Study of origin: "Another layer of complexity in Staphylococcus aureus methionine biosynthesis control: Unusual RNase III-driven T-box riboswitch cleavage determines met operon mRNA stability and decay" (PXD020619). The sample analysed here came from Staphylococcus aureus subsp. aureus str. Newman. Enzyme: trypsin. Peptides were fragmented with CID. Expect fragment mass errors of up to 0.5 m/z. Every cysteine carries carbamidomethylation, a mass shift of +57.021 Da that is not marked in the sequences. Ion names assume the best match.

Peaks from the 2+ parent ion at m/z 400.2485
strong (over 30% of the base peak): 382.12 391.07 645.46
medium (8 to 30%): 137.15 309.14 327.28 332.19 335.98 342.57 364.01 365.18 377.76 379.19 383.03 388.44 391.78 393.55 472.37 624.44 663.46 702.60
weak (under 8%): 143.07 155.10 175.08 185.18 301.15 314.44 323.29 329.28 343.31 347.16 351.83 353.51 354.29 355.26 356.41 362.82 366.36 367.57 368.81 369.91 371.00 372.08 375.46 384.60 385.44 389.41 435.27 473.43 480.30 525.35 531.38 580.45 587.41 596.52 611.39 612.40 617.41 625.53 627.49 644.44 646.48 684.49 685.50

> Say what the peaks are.
365.18	y3
531.38	y4
645.46	y5
702.60	y6
435.27	b4
137.15	b2-H2O or y1-H2O
391.07	p-H2O++
646.48	y5 M+1

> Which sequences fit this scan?
PGNR(+10.01)PLK(+8.01)
ID confidence: 99%